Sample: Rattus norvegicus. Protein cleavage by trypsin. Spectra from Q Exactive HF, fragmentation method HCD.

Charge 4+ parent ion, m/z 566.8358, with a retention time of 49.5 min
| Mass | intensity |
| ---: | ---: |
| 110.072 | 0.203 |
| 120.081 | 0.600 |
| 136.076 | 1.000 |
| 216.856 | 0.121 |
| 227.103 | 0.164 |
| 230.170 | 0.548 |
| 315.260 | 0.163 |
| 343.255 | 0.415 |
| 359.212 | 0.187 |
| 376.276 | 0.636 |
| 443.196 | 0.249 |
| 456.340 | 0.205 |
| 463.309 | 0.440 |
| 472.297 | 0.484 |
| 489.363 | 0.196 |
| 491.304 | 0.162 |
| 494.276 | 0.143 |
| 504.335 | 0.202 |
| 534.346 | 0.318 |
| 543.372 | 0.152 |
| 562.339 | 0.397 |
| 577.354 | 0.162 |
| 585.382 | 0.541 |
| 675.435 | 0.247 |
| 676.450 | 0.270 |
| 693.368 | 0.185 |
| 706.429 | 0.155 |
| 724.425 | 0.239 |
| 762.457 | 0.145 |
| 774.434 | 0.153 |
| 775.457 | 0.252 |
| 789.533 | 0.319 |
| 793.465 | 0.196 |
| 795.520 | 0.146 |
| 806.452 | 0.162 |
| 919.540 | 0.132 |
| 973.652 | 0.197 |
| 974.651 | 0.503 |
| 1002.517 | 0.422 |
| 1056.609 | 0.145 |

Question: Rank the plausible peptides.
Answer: [TMT6plex]-ELLPLIYHHLLQAGYVR, probability 99%

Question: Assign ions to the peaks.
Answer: Imm-H = 110.072; Imm-Y = 136.076; whole tag = 230.170; b1 = 359.212; b2 = 472.297; y4 = 494.276; b3 = 585.382; y6 = 693.368; b5 = 795.520; y7 = 806.452; y8 = 919.540; y9 = 1056.609

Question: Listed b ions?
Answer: b1, b2, b3 and b5.